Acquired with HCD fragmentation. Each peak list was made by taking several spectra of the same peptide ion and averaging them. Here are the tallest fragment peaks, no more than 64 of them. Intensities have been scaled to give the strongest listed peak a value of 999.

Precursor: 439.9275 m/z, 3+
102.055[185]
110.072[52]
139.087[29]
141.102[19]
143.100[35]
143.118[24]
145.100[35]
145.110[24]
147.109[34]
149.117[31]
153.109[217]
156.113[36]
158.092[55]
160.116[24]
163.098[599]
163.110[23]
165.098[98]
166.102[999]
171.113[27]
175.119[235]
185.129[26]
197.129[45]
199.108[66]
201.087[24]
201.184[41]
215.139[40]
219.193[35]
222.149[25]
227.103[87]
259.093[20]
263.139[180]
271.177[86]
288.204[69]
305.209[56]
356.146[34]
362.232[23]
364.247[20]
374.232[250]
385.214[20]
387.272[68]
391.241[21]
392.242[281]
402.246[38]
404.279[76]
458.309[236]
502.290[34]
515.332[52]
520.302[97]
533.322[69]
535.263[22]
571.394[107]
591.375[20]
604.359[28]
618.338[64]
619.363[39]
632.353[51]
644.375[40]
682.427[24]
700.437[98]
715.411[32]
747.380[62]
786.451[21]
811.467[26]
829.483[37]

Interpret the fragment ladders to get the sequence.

From precursor m/z 439.9275 and charge 3+, the neutral mass comes to 1316.761 Da.

Beginning at water plus a proton (19.018), read the y ions from the C-terminus:
y1 175.119: +156.101 = R
y2 288.204: +113.085 = L/I
y3 387.272: +99.068 = V
y4 458.309: +71.037 = A
y5 571.394: +113.085 = L/I
y6 700.437: +129.043 = E
y7 829.483: +129.046 = E
From the last y ion to the whole peptide (MH+): 488.28 = a gap that fits P + S, after taking off the terminal +304.21 (order open)

From the N-terminus, the b series, with one proton (1.007) as its origin:
b1 392.242: +391.235 = S with the terminal +304.21
b3 618.338: +226.096 = a gap that fits E + P (order open)
b4 747.380: +129.042 = E

Given the precursor mass, the b ion at 392.242 and the y ion at 829.483 break bonds that are 97.05 apart: P

Peptide match [iTRAQ8plex]-SPEEIAVLR; calc. mass 1316.761 Da. Note that the steps do not separate L from I.

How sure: 0.99
Fragment matches:
y1 +R 175.119
y2 +L 288.204
y3 +V 387.272
y4 +A 458.309
y5 +I 571.394
y6 +E 700.437
y7 +E 829.483
b1 +[iTRAQ8plex]-S 392.242
b3 +PE 618.338
b4 +E 747.380
y1-17 158.092
y2-17 271.177
y6-18 682.427
y7-18 811.467
a1 364.247
internal-PEE 356.146
Imm-E 102.055
tag ion 305.209